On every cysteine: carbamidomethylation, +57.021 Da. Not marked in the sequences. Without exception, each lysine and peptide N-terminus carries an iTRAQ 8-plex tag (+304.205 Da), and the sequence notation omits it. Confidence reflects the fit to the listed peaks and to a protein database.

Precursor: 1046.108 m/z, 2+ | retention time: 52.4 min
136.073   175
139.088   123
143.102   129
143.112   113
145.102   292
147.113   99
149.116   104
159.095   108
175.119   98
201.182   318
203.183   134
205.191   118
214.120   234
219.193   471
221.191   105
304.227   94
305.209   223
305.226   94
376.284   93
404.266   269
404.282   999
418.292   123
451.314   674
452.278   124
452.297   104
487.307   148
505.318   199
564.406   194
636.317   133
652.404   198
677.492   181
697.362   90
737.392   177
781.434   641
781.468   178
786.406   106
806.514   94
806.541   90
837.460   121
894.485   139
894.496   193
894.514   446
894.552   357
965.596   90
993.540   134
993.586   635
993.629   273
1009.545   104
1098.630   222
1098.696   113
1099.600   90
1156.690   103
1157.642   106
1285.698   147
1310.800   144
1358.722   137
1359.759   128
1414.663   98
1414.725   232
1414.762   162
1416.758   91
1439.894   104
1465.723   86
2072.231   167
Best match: VTFELVYEELLK
Certainty: 99%
Theoretical neutral mass: 2090.2125 Da; Matched intensity: 41%; Bond coverage: 9 of 11; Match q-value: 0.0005; Taxon: Felis catus
Explained peaks: 451.314: y1 +K, 564.406: y2 +L, 677.492: y3 +L, 806.541: y4 +E, 1098.630: y6 +YE, 1310.800: y8 +LV, 404.282: b1 +V, 652.404: b3 +TF, 781.434: b4 +E, 894.514: b5 +L, 993.586: b6 +V, 1285.698: b8 +YE, 1414.725: b9 +E, 376.284: a1, 965.596: a6, 136.073: immonium Y

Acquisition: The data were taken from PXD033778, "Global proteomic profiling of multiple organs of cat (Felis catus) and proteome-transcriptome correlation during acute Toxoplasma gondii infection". Sample: Felis catus. Experimental condition: time: 7 days post-infection. The protease here was trypsin. Spectra were acquired on TripleTOF 5600.